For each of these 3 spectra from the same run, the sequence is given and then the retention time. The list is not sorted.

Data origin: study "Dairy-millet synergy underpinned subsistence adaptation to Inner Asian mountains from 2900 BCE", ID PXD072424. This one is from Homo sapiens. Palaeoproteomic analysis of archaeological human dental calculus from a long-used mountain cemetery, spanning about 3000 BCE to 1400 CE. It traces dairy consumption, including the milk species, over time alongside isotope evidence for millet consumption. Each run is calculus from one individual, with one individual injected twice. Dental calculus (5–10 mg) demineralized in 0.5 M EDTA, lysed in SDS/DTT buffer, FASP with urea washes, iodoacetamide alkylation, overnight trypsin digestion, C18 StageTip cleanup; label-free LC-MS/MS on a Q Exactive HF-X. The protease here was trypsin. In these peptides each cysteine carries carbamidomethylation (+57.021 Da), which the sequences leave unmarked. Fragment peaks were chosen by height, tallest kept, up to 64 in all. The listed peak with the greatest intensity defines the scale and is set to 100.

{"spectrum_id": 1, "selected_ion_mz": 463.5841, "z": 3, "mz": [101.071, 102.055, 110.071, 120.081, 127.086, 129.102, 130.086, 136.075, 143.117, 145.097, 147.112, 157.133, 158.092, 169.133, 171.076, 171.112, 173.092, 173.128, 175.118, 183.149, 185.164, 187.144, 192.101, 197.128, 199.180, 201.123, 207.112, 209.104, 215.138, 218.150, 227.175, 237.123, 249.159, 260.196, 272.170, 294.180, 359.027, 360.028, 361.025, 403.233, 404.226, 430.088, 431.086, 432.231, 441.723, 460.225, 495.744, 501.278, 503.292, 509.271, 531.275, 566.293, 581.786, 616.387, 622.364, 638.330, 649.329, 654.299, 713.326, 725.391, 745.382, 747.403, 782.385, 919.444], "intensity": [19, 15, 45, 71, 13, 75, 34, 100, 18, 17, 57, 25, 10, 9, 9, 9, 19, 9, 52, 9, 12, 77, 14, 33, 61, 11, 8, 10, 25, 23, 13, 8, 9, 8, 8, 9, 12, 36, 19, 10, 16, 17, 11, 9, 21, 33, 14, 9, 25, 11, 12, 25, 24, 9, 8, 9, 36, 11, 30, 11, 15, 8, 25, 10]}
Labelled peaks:
m/z 147.112: y1 +K
m/z 218.150: y2 +A
m/z 509.271: y4 +YQ
m/z 782.385: y6 +CL
m/z 919.444: y7 +H
m/z 460.225: y7++
m/z 495.744: y8++ +A
m/z 581.786: y10++ +TA
m/z 638.330: y11++ +L
m/z 227.175: b2 +IL
m/z 129.102: y1-H2O
m/z 130.086: y1-NH3
m/z 201.123: y2-NH3
m/z 199.180: a2
m/z 101.071: imm. Q
m/z 110.071: imm. H
m/z 136.075: imm. Y
Proposed peptides: {"ILTAAHCLYQAK": "secure, 99%"}
Elution time: 30.4 minutes

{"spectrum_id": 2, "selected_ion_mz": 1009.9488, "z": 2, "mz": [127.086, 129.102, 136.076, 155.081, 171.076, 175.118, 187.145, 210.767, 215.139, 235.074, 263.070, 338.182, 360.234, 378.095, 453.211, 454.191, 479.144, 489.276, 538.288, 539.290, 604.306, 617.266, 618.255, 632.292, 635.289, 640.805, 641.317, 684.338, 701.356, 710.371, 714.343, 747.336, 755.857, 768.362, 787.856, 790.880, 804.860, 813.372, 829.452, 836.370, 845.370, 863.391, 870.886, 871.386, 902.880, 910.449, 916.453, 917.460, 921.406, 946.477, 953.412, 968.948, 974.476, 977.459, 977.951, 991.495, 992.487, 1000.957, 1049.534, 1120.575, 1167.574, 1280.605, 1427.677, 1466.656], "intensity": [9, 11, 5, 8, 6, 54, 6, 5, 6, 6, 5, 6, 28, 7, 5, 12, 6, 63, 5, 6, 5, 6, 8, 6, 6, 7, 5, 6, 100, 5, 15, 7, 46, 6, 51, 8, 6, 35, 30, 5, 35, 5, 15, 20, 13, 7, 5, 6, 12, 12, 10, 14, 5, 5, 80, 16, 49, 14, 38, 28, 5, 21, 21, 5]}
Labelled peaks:
m/z 175.118: y1 +R
m/z 360.234: y3 +GK
m/z 489.276: y4 +E
m/z 604.306: y5 +D
m/z 701.356: y6 +P
m/z 829.452: y7 +K
m/z 1049.534: y9 +GY
m/z 1120.575: y10 +A
m/z 1280.605: y11 +C
m/z 640.805: y11++
m/z 1427.677: y12 +F
m/z 714.343: y12++
m/z 787.856: y13++ +M(+15.99)
m/z 845.370: y14++ +N(+0.98)
m/z 902.880: y15++ +D
m/z 953.412: y16++ +T
m/z 215.139: b2 +IT
m/z 632.292: y11-NH3++
m/z 755.857: y13-CH4SO++
m/z 813.372: y14-CH4SO++
m/z 836.370: y14-H2O++
m/z 870.886: y15-CH4SO++
m/z 921.406: y16-CH4SO++
m/z 187.145: a2
m/z 977.951: parent-CH4SO++
m/z 235.074: int(N(+0.98)M(+15.99)-CO)
m/z 263.070: int(N(+0.98)M(+15.99))
m/z 378.095: int(DN(+0.98)M(+15.99))
m/z 479.144: int(TDN(+0.98)M(+15.99))
m/z 136.076: imm. Y
m/z 871.386: y15-CH4SO++ isotope
Proposed peptides: {"ITDN(+0.98)M(+15.99)FCAGYKPDEGKR": "secure, 99%"}
Elution time: 26.4 minutes

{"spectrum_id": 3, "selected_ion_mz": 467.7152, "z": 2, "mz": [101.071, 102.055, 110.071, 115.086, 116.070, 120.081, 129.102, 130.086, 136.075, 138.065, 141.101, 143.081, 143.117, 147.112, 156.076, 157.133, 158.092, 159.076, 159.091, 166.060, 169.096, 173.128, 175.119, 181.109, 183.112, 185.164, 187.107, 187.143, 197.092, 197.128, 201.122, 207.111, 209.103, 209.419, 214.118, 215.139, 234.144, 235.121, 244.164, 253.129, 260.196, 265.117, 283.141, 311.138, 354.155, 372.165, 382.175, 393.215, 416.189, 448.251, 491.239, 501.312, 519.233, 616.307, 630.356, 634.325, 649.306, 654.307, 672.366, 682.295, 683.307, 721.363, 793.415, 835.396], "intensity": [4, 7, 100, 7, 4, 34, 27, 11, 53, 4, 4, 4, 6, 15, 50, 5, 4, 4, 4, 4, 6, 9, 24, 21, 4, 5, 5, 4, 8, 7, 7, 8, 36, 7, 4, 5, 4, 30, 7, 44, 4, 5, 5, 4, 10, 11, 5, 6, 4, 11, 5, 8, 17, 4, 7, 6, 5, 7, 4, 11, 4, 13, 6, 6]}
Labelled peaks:
m/z 156.076: y1 +H
m/z 253.129: y2 +P
m/z 416.189: y3 +Y
m/z 209.103: b2 +HA
m/z 372.165: b3 +Y
m/z 519.233: b4 +F
m/z 682.295: b5 +Y
m/z 138.065: y1-H2O
m/z 354.155: b3-H2O
m/z 181.109: a2
m/z 491.239: a4
m/z 283.141: int(YF-CO)
m/z 311.138: int(YF)
m/z 382.175: int(AYF)
m/z 110.071: imm. H
m/z 120.081: imm. F
m/z 136.075: imm. Y
Proposed peptides: {"HAYFYPH": "probable, 95%"}
Elution time: 28.2 minutes